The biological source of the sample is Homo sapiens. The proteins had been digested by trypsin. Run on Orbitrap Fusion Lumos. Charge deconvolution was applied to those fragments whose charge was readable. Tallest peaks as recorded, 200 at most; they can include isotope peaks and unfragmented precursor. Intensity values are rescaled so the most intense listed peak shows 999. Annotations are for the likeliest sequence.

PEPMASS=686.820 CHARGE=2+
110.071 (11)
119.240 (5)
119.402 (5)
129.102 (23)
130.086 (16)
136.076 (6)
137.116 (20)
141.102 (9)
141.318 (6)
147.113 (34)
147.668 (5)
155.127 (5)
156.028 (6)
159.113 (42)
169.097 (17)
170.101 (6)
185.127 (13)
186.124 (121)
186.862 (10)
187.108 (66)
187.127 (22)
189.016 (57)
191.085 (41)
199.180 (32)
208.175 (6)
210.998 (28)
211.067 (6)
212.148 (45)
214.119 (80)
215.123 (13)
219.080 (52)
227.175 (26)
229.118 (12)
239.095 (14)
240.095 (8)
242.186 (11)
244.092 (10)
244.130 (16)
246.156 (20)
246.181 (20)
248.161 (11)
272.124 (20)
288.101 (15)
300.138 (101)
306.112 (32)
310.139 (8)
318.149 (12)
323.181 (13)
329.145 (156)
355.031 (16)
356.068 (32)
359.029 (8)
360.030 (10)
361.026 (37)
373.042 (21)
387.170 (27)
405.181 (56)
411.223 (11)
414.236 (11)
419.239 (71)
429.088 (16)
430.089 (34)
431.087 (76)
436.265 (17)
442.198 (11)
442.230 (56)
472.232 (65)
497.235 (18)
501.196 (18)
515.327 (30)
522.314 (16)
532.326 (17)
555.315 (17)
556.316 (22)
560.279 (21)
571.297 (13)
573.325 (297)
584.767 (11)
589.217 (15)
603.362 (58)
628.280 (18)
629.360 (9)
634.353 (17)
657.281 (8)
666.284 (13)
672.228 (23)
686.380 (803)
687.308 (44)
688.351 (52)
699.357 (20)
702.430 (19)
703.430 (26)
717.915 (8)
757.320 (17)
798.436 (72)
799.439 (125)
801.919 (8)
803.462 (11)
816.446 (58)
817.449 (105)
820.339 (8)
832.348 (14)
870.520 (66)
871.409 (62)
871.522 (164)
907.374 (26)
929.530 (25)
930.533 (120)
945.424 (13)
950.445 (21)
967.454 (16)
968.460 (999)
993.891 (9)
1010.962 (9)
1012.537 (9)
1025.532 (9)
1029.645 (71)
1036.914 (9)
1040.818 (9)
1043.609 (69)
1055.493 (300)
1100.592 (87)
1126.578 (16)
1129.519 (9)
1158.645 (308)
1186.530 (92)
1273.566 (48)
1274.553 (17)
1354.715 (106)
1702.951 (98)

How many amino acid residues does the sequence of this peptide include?
Residue count: 13.

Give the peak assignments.
137.12 y1-H2O, 155.13 y1, 159.11 a2, 169.10 b2-H2O, 170.10 b2-H2O iso1, 187.11 b2, 212.15 y2, 288.10 int. SMS-H2O, 300.14 b3-H2O, 306.11 int. SMS, 318.15 b3, 323.18 y3-H2O, 387.17 b4-H2O, 405.18 b4, 472.23 y4, 497.24 int. PGDQV, 571.30 y5, 584.77 y11-H2O(2+), 628.28 y12-H2O(2+), 699.36 y6, 871.41 y8, 950.45 y9-H2O, 968.46 y9, 1055.49 y10, 1186.53 y11, 1273.57 y12

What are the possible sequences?
VSMSPGDQVMEGK[+8.0142]
Chance of being right: 99%
Also possible: none